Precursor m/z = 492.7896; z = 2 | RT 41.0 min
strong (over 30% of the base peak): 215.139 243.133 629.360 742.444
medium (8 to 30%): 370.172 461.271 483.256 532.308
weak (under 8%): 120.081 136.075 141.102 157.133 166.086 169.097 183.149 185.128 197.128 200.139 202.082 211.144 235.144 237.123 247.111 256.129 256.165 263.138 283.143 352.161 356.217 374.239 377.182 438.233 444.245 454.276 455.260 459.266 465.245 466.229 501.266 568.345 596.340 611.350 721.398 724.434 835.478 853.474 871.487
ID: LELPASNIK
Chance of being right: 99%
Lower-ranked matches: none in contention
PTMs: none; Bond coverage: 6 of 8; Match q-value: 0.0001; Protein: Small ribosomal subunit protein uS8 (rpsH, P66629); Protein positions: 25-33; Taxon: Staphylococcus aureus; Observed mass: 983.565 Da
Peak identities: 374.239 [y3], 461.271 [y4], 532.308 [y5], 629.360 [y6], 742.444 [y7], 871.487 [y8], 243.133 [b2], 356.217 [b3], 444.245 [y4-NH3], 724.434 [y7-H2O], 853.474 [y8-H2O], 215.139 [a2], 141.102 [int PA-CO], 169.097 [int PA], 183.149 [int LP-CO], 202.082 [int SN], 211.144 [int LP], 256.129 [int PAS], 370.172 [int PASN], 483.256 [int PASNI]

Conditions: The sample derives from Staphylococcus aureus. Sample conditions: extract: insoluble protein fraction, trypsin digest. Protease: trypsin. Acquisition was done on Q Exactive.